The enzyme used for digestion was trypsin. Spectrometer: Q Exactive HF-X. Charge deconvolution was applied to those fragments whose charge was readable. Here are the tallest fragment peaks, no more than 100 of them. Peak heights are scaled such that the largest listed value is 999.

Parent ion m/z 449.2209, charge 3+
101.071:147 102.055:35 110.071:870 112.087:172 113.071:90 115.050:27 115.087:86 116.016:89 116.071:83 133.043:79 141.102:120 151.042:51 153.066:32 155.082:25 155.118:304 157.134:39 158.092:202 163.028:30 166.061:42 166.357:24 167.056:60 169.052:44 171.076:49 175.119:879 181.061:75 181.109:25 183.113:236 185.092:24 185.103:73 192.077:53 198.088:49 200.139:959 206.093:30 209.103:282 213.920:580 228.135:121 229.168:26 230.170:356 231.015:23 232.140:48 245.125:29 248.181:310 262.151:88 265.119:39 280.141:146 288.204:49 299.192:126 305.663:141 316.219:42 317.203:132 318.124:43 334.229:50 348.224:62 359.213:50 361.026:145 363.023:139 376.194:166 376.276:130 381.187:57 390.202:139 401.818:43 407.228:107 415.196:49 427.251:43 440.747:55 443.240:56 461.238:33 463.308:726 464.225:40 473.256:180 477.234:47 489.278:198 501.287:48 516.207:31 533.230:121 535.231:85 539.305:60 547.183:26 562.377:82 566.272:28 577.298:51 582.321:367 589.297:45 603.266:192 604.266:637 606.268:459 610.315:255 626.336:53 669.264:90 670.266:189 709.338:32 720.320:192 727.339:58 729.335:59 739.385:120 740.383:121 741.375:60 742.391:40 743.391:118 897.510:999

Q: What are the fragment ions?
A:
imm. Q 101.071
imm. H 110.071
imm. R-NH3 112.087
imm. C(cam) 133.043
y1-NH3 158.092
y1 175.119
intact tag 230.170
y2-NH3 245.125
y2 262.151
b1 317.203
y3 376.194
b2 477.234
y4 489.278
a3 577.298
y5 626.336
b4 720.320

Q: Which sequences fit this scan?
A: [TMT6plex]-SC[Carbamidomethyl]QDHLNSR, 0.99

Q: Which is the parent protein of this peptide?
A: Spectrin beta chain, non-erythrocytic 4 (SPTBN4, Q9H254), residues 960 to 968.